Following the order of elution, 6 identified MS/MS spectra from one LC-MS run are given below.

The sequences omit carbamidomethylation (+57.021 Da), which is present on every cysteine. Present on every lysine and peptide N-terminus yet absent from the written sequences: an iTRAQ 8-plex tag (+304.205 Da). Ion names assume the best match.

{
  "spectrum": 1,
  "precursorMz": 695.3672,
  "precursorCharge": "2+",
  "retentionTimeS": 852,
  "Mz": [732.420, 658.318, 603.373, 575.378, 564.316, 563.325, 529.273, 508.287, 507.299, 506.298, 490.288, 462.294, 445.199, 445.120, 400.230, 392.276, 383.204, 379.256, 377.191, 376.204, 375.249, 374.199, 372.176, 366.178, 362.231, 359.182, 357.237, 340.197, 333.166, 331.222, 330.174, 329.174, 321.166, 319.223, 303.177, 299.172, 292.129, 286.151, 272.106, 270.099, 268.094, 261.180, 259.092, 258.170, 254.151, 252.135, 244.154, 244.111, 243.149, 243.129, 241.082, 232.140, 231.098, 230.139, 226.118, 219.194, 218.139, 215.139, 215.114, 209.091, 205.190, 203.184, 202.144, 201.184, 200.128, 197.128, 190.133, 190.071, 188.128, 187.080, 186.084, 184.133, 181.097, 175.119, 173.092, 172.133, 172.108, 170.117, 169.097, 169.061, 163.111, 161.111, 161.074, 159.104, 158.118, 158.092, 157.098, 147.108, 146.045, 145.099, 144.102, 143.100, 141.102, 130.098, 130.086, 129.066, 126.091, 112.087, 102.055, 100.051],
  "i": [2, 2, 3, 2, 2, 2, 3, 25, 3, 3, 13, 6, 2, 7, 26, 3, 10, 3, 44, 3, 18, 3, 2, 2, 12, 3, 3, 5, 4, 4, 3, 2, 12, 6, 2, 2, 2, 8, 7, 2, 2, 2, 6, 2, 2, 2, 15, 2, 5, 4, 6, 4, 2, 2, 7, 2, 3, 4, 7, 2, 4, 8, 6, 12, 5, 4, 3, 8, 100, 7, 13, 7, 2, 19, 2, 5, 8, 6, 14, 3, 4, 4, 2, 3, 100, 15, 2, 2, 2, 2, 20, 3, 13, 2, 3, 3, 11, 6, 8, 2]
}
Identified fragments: 102.055 [imm(E)] | 112.087 [imm(R-NH3)] | 158.092 [y1-NH3] | 175.119 [y1] | 215.114 [y2-NH3] | 232.140 [y2] | 286.151 [y3-NH3] | 303.177 [y3] | 362.231 [b1] | 383.204 [y4-NH3] | 400.230 [y4] | 462.294 [a2] | 490.288 [b2] | 529.273 [y5] | 575.378 [a3] | 603.373 [b3] | 658.318 [y6] | 732.420 [b4]
Top candidate: GQLEEEPAGR (0.99)

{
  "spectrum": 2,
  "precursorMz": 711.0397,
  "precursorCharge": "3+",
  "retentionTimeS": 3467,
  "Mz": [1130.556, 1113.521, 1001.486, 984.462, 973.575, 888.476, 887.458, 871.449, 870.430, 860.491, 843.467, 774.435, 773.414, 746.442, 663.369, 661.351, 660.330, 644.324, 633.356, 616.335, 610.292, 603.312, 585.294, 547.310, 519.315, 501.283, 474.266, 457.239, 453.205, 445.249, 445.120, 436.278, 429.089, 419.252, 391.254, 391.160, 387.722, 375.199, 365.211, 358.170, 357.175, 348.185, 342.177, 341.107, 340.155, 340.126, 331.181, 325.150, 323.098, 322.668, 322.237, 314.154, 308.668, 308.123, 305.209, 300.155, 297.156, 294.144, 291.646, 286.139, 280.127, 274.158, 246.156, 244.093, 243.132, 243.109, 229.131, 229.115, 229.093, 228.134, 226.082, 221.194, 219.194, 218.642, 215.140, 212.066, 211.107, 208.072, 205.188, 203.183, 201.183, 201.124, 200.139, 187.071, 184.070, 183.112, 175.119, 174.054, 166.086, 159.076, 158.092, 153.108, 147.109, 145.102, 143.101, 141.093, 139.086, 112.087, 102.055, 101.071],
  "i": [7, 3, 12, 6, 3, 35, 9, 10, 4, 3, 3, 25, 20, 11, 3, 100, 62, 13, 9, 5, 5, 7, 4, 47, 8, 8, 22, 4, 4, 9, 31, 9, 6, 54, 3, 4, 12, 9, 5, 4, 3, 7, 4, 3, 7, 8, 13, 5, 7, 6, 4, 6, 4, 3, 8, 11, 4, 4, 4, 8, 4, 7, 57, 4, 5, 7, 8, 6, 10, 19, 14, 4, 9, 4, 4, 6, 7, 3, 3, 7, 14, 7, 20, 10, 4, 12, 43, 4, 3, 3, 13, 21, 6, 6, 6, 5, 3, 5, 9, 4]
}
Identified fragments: 101.071 [imm(Q)] | 102.055 [imm(E)] | 112.087 [imm(R-NH3)] | 158.092 [y1-NH3] | 159.076 [int GE-CO] | 175.119 [y1] | 187.071 [int GE] | 200.139 [int NI-CO] | 201.124 [int EV-CO] | 211.107 [int EV-H2O] | 215.140 [int LE-CO] | 226.082 [int EN-H2O] | 228.134 [int NI] | 229.093 [int NN] | 229.115 [int EV] | 229.131 [y2-NH3] | 243.109 [int QN] | 243.132 [int LE] | 244.093 [int EN] | 246.156 [y2] | 286.139 [int GEV] | 300.155 [int LGE] | 305.209 [intact tag] | 342.177 [int NIN] | 357.175 [y3-H2O] | 358.170 [y3-NH3] | 375.199 [y3] | 391.254 [a1] | 419.252 [b1] | 457.239 [y4-NH3] | 474.266 [y4] | 519.315 [a2] | 547.310 [b2] | 585.294 [y5-H2O] | 603.312 [y5] | 633.356 [a3] | 644.324 [b3-NH3] | 660.330 [y6] | 661.351 [b3] | 746.442 [a4] | 773.414 [y7] | 774.435 [b4] | 860.491 [a5] | 870.430 [y8-NH3] | 871.449 [b5-NH3] | 887.458 [y8] | 888.476 [b5] | 984.462 [y9-NH3] | 1001.486 [y9] | 1113.521 [y10-NH3] | 1130.556 [y10]
Top candidate: NQNINLENNLGEVEAR (0.99)
Source protein: Keratin, type I cytoskeletal 18 (Krt18, Q5BJY9)

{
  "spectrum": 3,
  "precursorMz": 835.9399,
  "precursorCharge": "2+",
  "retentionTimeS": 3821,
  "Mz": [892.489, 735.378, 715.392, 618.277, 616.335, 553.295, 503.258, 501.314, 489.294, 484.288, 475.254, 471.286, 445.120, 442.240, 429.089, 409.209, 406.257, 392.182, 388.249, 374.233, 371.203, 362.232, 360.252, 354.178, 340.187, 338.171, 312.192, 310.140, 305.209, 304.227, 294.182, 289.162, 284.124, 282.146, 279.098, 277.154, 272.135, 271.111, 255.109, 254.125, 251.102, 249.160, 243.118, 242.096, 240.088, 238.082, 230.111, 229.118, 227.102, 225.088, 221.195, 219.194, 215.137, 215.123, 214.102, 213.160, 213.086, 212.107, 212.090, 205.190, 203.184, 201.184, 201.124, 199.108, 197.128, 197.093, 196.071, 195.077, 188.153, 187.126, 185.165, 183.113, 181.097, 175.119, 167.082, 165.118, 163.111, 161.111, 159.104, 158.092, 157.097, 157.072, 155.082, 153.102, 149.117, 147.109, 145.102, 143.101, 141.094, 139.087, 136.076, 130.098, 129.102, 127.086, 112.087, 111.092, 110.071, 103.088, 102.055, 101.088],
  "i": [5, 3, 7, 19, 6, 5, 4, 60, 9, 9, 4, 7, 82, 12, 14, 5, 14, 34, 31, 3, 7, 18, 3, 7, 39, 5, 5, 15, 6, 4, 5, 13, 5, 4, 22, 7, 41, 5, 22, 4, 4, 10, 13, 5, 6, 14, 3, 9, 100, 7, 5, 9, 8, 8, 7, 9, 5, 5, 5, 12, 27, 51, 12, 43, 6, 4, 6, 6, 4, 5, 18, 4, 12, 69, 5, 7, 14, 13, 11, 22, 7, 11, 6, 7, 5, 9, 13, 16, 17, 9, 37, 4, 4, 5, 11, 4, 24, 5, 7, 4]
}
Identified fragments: 102.055 [imm(E)] | 112.087 [imm(R-NH3)] | 136.076 [imm(Y)] | 158.092 [y1-NH3] | 175.119 [y1] | 272.135 [y2-NH3] | 289.162 [y2] | 305.209 [intact tag] | 340.187 [int PEL] | 371.203 [y3-NH3] | 392.182 [int LYD] | 406.257 [b1] | 484.288 [y4-NH3] | 489.294 [b2-CH4SO] | 501.314 [y4] | 503.258 [int PELY] | 553.295 [b2] | 616.335 [y5] | 618.277 [int PELYD] | 715.392 [b4-CH4SO]
Top candidate: TM(ox)PELYDLVNR (0.99)
Source protein: Tissue alpha-L-fucosidase (Fuca1, P17164)

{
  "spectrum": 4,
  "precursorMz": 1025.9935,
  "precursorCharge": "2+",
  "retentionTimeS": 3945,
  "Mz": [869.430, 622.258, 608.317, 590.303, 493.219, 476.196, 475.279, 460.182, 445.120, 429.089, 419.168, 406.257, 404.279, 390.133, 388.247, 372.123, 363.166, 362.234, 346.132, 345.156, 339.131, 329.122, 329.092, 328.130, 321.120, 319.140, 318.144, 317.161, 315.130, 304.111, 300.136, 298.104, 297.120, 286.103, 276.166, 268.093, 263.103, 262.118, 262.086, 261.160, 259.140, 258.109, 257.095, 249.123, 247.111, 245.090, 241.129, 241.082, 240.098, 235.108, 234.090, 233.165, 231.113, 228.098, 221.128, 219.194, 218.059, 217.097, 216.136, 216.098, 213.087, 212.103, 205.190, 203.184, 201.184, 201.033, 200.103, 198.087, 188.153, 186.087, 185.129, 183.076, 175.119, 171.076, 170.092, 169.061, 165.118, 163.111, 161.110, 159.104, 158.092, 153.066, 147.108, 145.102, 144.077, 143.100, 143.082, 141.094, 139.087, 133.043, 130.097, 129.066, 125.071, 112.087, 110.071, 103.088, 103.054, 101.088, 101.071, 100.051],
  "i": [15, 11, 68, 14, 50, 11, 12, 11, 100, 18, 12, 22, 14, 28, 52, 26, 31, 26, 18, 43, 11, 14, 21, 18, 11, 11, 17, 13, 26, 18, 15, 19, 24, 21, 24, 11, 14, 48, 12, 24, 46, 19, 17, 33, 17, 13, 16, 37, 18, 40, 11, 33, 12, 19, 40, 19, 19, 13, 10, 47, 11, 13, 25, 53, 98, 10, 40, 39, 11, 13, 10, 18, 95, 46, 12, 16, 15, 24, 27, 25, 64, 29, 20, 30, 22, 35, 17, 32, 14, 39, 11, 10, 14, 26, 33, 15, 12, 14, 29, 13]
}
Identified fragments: 101.071 [imm(Q)] | 112.087 [imm(R-NH3)] | 133.043 [imm(C(cam))] | 158.092 [y1-NH3] | 175.119 [y1] | 259.140 [y2-NH3] | 276.166 [y2] | 406.257 [b1] | 419.168 [y3-NH3] | 475.279 [b2-H2O] | 476.196 [y4-NH3] | 493.219 [y4] | 590.303 [b3-H2O] | 608.317 [b3] | 622.258 [y5] | 869.430 [b5]
Top candidate: TSDFNTFLAQEGCTR (0.99)
Source protein: Cysteine and histidine-rich domain-containing protein 1 (Chordc1, D4A4T9)

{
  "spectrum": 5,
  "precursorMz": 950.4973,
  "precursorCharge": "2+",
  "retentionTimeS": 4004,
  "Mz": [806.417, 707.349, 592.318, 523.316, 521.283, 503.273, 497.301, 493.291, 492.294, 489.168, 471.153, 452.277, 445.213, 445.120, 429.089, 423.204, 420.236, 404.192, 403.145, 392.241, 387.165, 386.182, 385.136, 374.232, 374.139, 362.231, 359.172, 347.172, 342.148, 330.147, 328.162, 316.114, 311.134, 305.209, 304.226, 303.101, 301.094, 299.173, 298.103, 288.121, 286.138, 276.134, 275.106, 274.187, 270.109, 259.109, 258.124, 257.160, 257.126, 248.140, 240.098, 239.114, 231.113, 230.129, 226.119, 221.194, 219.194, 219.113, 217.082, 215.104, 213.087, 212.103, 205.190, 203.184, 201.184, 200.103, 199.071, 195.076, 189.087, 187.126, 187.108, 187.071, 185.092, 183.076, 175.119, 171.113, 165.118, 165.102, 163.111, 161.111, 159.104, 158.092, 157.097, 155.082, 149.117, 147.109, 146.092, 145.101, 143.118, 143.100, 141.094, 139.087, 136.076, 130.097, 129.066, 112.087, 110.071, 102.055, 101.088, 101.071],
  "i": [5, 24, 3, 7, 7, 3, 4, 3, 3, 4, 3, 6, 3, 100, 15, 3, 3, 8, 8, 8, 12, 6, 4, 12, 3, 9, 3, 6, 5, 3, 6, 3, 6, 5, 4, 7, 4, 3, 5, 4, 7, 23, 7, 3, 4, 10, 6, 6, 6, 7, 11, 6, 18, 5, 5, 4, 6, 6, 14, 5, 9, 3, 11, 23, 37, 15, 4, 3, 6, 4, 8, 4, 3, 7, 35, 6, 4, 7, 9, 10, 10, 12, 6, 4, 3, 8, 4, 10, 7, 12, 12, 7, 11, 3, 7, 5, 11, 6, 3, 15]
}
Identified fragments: 101.071 [imm(Q)] | 102.055 [imm(E)] | 112.087 [imm(R-NH3)] | 158.092 [y1-NH3] | 175.119 [y1] | 257.160 [y2-NH3] | 274.187 [y2] | 305.209 [intact tag] | 392.241 [b1] | 492.294 [y4] | 493.291 [a2] | 503.273 [b2-H2O] | 521.283 [b2] | 592.318 [b3] | 707.349 [b4] | 806.417 [b5]
Top candidate: SEADVAQQFQFAVR (0.90)
Source protein: Tubulin gamma complex component 3 (Tubgcp3, A0A8I6GLP6)

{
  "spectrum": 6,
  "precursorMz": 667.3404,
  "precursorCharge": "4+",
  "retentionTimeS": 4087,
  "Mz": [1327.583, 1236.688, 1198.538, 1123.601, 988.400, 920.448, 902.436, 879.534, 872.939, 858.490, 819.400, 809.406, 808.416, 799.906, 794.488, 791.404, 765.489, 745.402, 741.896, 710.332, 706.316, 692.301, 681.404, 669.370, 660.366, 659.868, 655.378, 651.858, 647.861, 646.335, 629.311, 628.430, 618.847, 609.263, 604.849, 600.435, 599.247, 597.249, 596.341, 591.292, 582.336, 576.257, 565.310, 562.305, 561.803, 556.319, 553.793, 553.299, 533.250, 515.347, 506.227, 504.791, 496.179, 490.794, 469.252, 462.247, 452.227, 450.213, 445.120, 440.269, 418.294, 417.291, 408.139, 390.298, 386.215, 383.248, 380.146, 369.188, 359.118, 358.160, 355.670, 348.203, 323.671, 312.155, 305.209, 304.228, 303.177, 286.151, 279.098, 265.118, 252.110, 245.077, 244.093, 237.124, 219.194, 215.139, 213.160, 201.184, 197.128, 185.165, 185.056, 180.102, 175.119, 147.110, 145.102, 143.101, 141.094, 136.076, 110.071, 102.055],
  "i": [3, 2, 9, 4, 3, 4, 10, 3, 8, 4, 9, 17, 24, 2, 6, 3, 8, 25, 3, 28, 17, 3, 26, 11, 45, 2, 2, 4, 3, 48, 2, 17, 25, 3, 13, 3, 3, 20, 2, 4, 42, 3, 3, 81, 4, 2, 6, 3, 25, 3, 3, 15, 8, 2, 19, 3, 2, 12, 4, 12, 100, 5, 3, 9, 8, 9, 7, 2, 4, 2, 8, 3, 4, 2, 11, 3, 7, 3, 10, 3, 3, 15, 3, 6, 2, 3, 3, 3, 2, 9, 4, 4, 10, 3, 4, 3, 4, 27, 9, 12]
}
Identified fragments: 102.055 [imm(E)] | 110.071 [imm(H)] | 136.076 [imm(Y)] | 175.119 [y1] | 185.165 [int LV-CO] | 197.128 [int IT-H2O] | 213.160 [int LV] | 215.139 [int IT] | 237.124 [int TY-CO] | 244.093 [int NE] | 245.077 [int ED] | 252.110 [int HN] | 265.118 [int TY] | 279.098 [int YD] | 286.151 [y2-NH3] | 303.177 [y2] | 305.209 [intact tag] | 323.671 [y5-CH4SO++] | 348.203 [int PIH] | 355.670 [y5++] | 358.160 [int EDI] | 359.118 [int NED] | 380.146 [int TYD] | 383.248 [b4++] | 386.215 [y3-CH4SO] | 390.298 [a1] | 408.139 [int YDE] | 418.294 [b1] | 440.269 [b5++] | 450.213 [y3] | 462.247 [int PIHN] | 496.179 [int HNED] | 504.791 [b6++] | 515.347 [b2] | 533.250 [y4-CH4SO] | 553.299 [b7-H2O++] | 553.793 [b7-NH3++] | 562.305 [b7++] | 591.292 [int PIHNE] | 597.249 [y4] | 600.435 [a3] | 618.847 [b8++] | 628.430 [b3] | 646.335 [y5-CH4SO] | 660.366 [b9-H2O++] | 669.370 [b9++] | 706.316 [int PIHNED] | 710.332 [y5] | 741.896 [b10-H2O++] | 745.402 [y6-CH4SO] | 765.489 [b4] | 799.906 [b11-NH3++] | 808.416 [b11++] | 809.406 [y6] | 858.490 [y7-CH4SO] | 872.939 [b12++] | 879.534 [b5] | 1123.601 [b7] | 1236.688 [b8]
Top candidate: IPIHNEDITYDELVLM(ox)M(ox)QR (0.99)
Source protein: RCG52996, isoform CRA_a (Tfg, Q6AYR1)

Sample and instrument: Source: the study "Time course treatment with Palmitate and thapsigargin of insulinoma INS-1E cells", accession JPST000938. Derived from Rattus rattus. The sample: material: INS-1E insulinoma cells; strain: INS-1E. Proteins were digested with trypsin. MS instrument: LTQ Orbitrap Velos | fragmentation: HCD.